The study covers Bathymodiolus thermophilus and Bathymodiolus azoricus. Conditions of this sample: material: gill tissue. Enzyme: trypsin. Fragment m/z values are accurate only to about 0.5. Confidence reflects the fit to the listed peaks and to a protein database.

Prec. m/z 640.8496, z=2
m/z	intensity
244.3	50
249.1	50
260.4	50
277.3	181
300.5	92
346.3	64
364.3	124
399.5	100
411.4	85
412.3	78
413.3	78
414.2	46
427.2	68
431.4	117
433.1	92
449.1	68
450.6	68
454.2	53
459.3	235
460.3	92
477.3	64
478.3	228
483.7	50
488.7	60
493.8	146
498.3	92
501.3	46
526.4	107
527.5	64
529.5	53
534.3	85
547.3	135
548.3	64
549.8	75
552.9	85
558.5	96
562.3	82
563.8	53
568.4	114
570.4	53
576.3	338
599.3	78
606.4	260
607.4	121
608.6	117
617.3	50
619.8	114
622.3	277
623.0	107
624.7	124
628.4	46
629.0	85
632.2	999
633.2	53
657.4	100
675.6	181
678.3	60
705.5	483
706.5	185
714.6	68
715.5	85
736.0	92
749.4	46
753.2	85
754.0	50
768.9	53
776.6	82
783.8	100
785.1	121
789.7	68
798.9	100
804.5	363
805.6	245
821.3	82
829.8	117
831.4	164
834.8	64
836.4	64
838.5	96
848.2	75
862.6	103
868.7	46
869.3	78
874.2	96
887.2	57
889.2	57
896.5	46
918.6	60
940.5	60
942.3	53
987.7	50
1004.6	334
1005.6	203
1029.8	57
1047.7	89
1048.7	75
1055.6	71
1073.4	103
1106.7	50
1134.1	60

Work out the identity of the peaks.
  478.3 y4
  606.4 y5 +Q
  705.5 y6 +V
  804.5 y7 +V
  1004.6 y9 +SL
  277.3 b2 +FE
  364.3 b3 +S
  477.3 b4 +L
  576.3 b5 +V
  1047.7 b9
  987.7 y9-NH3
  346.3 b3-H2O
  459.3 b4-H2O
  657.4 b6-H2O
  249.1 a2
  1106.7 a10
  632.2 prec-H2O(2+)
  607.4 y5 M+1
  706.5 y6 M+1
  1005.6 y9 M+1
  1048.7 b9 M+1

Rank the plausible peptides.
1) FESLVVQMLSK (99%)

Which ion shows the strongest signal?
m/z 632.2 is identified as prec-H2O(2+), representing the whole peptide after loss of water.